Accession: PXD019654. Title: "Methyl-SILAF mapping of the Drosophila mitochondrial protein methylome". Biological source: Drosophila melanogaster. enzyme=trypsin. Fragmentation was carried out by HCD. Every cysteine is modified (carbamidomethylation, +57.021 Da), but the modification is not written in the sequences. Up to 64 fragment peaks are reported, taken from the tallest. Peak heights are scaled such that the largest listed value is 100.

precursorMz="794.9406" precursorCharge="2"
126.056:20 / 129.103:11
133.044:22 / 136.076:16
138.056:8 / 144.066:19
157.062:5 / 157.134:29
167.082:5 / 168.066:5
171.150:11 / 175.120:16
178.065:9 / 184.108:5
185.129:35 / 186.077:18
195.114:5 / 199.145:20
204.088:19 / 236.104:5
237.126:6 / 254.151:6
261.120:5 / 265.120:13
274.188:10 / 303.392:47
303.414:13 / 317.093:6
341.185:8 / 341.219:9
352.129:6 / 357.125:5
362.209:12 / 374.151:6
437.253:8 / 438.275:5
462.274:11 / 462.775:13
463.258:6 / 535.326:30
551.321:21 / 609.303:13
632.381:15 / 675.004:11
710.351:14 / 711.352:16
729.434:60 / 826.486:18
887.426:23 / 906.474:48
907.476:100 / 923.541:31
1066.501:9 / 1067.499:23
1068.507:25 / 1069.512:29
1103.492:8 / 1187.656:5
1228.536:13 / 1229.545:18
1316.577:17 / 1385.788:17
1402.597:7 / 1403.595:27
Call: VVYT[+203.0794]PPPPPPPPK (0.90)
Modifications: O-linked sugar of composition HexNAc1 on T4 | Molecular formula: C77H117N15O21 | Calculated monoisotopic mass: 1587.8548 Da | Matched intensity: 33% | Backbone bonds with an ion: 9 of 12 | Source protein: Uncharacterized protein (Dmel\CG32241, Q8IRB3) | Measured neutral mass: 1587.867 Da | Residues whose order the peaks leave open: P11-K13
Identified fragments: 129.10: y_1-H2O, 136.08: immonium Y, 138.06: HexNAc fragment oxonium, 144.07: HexNAc fragment oxonium, 168.07: HexNAc-2H2O oxonium, 171.15: a_2, 186.08: HexNAc-H2O oxonium, 199.15: b_2, 204.09: HexNAc oxonium, 341.22: y_3, 362.21: b_3, 438.28: y_4, 462.27: y_9++, 462.78: y_9++ iso1, 463.26: b_4, 535.33: y_5, 632.38: y_6, 729.43: y_7, 826.49: y_8, 923.54: y_9, 1187.66: y_11, 1385.79: Y0